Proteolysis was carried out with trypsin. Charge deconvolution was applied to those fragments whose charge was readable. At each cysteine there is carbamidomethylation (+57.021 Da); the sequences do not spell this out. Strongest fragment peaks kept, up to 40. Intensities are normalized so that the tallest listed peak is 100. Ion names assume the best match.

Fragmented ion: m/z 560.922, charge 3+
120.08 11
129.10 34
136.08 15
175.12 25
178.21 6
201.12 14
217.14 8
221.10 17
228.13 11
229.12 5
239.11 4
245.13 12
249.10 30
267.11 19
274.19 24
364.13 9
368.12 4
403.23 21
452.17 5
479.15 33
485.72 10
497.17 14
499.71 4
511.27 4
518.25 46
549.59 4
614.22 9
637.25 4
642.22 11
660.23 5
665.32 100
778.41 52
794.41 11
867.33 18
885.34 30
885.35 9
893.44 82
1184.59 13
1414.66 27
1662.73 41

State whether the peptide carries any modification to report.
Negative.

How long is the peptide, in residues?
13 residues long.

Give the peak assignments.
imm F	120.08
imm Y	136.08
y1	175.12
DL-CO internal	201.12
DL internal	229.12
a2	239.11
b2-H2O	249.10
b2	267.11
y2	274.19
b3-H2O	364.13
HDD internal	368.12
y3	403.23
b7++	452.17
b4-H2O	479.15
b4	497.17
b8-H2O++	499.71
y8++	511.27
y4	518.25
b5-H2O	642.22
b5	660.23
y5	665.32
y6	778.41
b7-H2O	885.34
y7	893.44
y9	1184.59
y11	1414.66

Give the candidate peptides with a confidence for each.
EHDDYKDLFDEVR, probability 0.99

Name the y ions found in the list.
y1, y2, y3, y4, y5, y6, y7, y8, y9 and y11.

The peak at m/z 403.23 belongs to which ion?
That's y3 at m/z 403.23, in other words the last 3 residues (EVR), charge 1+.

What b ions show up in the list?
b2, b4, b5 and b7.